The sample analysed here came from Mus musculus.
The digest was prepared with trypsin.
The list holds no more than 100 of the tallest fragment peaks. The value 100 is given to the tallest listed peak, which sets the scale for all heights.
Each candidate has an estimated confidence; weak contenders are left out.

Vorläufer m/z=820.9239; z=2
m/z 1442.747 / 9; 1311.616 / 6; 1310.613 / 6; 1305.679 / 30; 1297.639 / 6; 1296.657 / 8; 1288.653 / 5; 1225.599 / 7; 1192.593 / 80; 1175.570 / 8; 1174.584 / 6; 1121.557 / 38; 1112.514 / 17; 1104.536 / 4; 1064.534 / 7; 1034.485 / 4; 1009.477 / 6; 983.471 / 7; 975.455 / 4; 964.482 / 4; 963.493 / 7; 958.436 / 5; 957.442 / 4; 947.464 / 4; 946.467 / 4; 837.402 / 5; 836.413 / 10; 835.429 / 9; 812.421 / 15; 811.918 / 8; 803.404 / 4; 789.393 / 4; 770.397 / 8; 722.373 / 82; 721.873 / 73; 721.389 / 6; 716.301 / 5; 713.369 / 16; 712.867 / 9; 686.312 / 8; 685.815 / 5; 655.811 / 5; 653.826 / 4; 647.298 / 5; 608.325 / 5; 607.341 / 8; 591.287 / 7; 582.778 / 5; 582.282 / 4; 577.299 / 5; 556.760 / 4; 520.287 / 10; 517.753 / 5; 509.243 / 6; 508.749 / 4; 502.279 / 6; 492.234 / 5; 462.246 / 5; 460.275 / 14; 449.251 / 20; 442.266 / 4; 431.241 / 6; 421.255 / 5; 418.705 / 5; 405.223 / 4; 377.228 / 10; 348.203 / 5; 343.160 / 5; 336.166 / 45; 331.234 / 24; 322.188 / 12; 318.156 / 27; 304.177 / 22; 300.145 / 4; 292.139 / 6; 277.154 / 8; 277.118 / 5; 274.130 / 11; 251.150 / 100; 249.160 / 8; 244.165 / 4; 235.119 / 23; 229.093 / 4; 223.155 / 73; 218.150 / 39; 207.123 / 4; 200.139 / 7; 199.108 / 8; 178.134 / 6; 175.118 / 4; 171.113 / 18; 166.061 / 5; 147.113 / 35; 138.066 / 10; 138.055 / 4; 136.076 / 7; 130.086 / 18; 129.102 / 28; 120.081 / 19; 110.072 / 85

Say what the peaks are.
y1 +K = 147.113, y2 +A = 218.150, y3 +L = 331.234, y4 +E = 460.275, y5 +F = 607.341, y6 +N = 721.389, y7 +N = 835.429, y8 +Q = 963.493, y9 +T = 1064.534, y10 +G = 1121.557, y11 +A = 1192.593, y12 +L = 1305.679, y13 +H = 1442.747, y13^2+ = 721.873, y14^2+ +P = 770.397, b2 +TP = 199.108, b3 +H = 336.166, b4 +L = 449.251, b5 +A = 520.287, b10^2+ = 517.753, b11^2+ +F = 591.287, b12 +E = 1310.613, b12^2+ = 655.811, y1-18 = 129.102, y1-17 = 130.086, y2-18 = 200.139, y4-18 = 442.266, y8-17 = 946.467, y10-17 = 1104.536, y11-18 = 1174.584, y11-17 = 1175.570, y12-17 = 1288.653, y13-18^2+ = 712.867, b3-18 = 318.156, b4-18 = 431.241, b5-18 = 502.279, b8-17 = 789.393, b10-18^2+ = 508.749, b10-17^2+ = 509.243, b11-18^2+ = 582.282, b11-17^2+ = 582.778, b12-17^2+ = 647.298, a2 = 171.113, a4 = 421.255, prec-18^2+ = 811.918, int(PH-28) = 207.123, int(HL-28) = 223.155, int(NN) = 229.093, int(PH) = 235.119, int(HL) = 251.150, int(FE) = 277.118, int(HLA) = 322.188, int(PHL) = 348.203, imm(H) = 110.072, imm(F) = 120.081, y13-18^2+ iso1 = 713.369, y13^2+ iso1 = 722.373, y8-17 iso1 = 947.464, b12 iso1 = 1311.616

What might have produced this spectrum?
TPHLAGTQNNFELAK
Chance of being right: 99%